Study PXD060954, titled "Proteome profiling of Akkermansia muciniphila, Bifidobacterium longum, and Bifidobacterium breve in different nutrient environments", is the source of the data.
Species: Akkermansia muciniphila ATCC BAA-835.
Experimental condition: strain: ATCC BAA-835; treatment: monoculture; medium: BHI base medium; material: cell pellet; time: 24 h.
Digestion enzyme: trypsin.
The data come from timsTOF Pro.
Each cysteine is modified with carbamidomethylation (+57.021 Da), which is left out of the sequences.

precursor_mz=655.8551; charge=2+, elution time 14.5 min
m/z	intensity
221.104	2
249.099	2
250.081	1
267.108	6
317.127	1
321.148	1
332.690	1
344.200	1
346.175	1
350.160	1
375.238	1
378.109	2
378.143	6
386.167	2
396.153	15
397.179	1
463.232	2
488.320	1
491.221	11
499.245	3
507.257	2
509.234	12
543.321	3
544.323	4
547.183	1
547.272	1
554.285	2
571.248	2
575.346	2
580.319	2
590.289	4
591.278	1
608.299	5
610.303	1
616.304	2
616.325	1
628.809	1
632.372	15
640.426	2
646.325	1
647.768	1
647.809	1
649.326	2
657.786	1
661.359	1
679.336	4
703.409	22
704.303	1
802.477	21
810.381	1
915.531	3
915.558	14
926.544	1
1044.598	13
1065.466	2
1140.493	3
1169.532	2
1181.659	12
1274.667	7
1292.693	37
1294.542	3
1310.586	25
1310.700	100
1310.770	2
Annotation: {"375.238": "y3 +LSR", "488.320": "y4 +I", "575.346": "y5 +S", "632.372": "y6 +G", "703.409": "y7 +A", "802.477": "y8 +V", "915.558": "y9 +I", "1044.598": "y10 +E", "1181.659": "y11 +H", "267.108": "b2 +EH", "396.153": "b3 +E", "509.234": "b4 +I", "608.299": "b5 +V", "679.336": "b6 +A", "249.099": "b2-H2O", "378.143": "b3-H2O", "491.221": "b4-H2O", "590.289": "b5-H2O", "1310.700": "prec"}
Sequences that fit:
* EHEIVAGSILSR: 99%
Modifications: none
Chemical formula: C56H95N17O19
Backbone bonds with an ion: 9 of 11
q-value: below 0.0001
Species: Akkermansia muciniphila
Precursor neutral mass: 1309.696 Da
Residues whose order the peaks leave open: L10-R12